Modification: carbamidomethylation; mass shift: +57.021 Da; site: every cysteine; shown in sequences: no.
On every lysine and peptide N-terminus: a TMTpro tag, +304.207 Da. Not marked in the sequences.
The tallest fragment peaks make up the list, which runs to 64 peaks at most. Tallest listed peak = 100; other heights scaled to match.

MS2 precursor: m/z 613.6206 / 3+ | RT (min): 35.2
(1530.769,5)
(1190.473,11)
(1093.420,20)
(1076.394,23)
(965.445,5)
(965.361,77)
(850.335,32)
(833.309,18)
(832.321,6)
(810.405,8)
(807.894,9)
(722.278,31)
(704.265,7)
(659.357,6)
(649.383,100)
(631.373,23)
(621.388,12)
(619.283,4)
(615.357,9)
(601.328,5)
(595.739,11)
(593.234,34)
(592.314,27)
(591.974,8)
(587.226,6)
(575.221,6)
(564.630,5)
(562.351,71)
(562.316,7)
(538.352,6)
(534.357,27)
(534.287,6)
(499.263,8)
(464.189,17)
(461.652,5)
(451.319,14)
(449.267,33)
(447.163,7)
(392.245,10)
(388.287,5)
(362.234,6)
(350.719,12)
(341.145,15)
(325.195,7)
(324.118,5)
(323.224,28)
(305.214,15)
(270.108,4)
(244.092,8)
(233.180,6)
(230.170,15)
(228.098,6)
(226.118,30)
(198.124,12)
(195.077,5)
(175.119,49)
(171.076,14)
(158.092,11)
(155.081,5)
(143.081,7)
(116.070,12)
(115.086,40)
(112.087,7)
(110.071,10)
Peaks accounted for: 175.119 (y1+), 464.189 (y3+), 593.234 (y4+), 722.278 (y5+), 850.335 (y6+), 965.361 (y7+), 1093.420 (y8+), 1190.473 (y9+), 595.739 (y9++), 392.245 (b1+), 449.267 (b2+), 562.351 (b3+), 649.383 (b4+), 158.092 (y1-NH3+), 447.163 (y3-NH3+), 575.221 (y4-H2O+), 704.265 (y5-H2O+), 832.321 (y6-H2O+), 833.309 (y6-NH3+), 1076.394 (y8-NH3+), 587.226 (y9-NH3++), 631.373 (b4-H2O+), 534.357 (a3+), 621.388 (a4+), 198.124 (internal PQ-CO), 226.118 (internal PQ), 244.092 (internal QD), 341.145 (internal PQD), 112.087 (Imm-R-NH3), 305.214 (intact tag)
Possible identities:
1) SGLSPQDQEECER	very high, 99%
Elemental formula: C67[13C]7H120N20[15N]2O30S
Precursor mass error: -2.0 ppm
Bonds covered: 11 of 12
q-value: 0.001
Taxon: Homo sapiens
Precursor neutral mass: 1837.840 Da
Order taken from the database: C11-E12

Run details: Derived from Homo sapiens. The digestion used trypsin. Spectra were recorded on Orbitrap Exploris 480 using HCD fragmentation.